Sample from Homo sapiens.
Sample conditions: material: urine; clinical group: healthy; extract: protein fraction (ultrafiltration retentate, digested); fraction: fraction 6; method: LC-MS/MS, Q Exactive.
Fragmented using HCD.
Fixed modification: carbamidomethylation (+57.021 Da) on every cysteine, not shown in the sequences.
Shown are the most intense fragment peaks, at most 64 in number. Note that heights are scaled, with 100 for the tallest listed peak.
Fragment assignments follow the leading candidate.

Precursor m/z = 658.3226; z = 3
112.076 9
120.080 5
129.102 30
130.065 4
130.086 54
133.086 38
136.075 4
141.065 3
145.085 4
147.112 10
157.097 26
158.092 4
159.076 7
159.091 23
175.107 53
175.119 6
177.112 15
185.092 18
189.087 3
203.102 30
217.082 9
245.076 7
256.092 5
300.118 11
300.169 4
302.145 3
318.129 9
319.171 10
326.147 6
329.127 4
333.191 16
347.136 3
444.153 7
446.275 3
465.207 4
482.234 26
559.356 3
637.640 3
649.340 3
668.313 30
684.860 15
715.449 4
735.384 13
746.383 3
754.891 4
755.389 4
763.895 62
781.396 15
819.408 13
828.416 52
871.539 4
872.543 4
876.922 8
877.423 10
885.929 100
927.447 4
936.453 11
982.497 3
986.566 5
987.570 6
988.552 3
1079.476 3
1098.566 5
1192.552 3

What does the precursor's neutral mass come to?
First m/z − 1.00728, then × 3: 1971.946 Da.

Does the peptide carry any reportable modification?
No modification to report.

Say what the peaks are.
175.119  y1
319.171  y3
482.234  y4
668.313  y5
781.396  y6
1098.566  y9
684.860  y12 2+
735.384  y13 2+
763.895  y14 2+
828.416  y15 2+
885.929  y16 2+
936.453  y17 2+
203.102  b2
318.129  b3
1079.476  b11
1192.552  b12
158.092  y1-NH3
302.145  y3-NH3
465.207  y4-NH3
326.147  y5-NH3 2+
754.891  y14-H2O 2+
819.408  y15-H2O 2+
876.922  y16-H2O 2+
877.423  y16-NH3 2+
927.447  y17-H2O 2+
185.092  b2-H2O
300.118  b3-H2O
175.107  a2
141.065  GT-H2O internal
159.076  GT internal
189.087  TD-CO internal
217.082  TD internal
245.076  DE internal
300.169  LW internal
120.080  F immonium
136.075  Y immonium
159.091  W immonium
755.389  y14-H2O 2+ isotope

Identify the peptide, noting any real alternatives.
TTDEGTGGRGFLLWYSGR (very strong)